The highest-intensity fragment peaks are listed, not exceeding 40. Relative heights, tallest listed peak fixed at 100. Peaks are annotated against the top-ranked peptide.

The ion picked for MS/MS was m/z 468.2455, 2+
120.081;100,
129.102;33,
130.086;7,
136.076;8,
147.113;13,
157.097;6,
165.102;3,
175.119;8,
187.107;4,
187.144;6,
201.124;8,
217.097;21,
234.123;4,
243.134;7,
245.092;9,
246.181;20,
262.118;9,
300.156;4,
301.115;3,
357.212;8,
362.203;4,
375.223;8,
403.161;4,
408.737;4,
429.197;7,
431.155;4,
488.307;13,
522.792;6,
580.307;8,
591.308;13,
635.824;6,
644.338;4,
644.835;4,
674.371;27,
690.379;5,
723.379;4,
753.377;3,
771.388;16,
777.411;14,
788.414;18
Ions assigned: y1 +K (147.113), y2 +V (246.181), y3 +E (375.223), y4 +I (488.307), y6 +GE (674.371), y7 +N (788.414), b2 +FN (262.118), y1-H2O (129.102), y1-NH3 (130.086), y3-H2O (357.212), y7-NH3 (771.388), b2-NH3 (245.092), b4-NH3 (431.155), a2 (234.123), int. EI (243.134), int. GEI (300.156), int. NGE (301.115), int. GEIE (429.197), imm. F (120.081)
Call: FNGEIEVK, secure
Modified residues: none | Formula: C42H66N10O14 | Monoisotopic mass: 934.4760 Da | Precursor mass error: +0.5 ppm | Bonds covered: 6 of 7 | Observed mass: 934.476 Da | Residues whose order the peaks leave open: G3-E4

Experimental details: Digestion of the proteins employed trypsin. MS/MS on Orbitrap Fusion, fragmentation by HCD.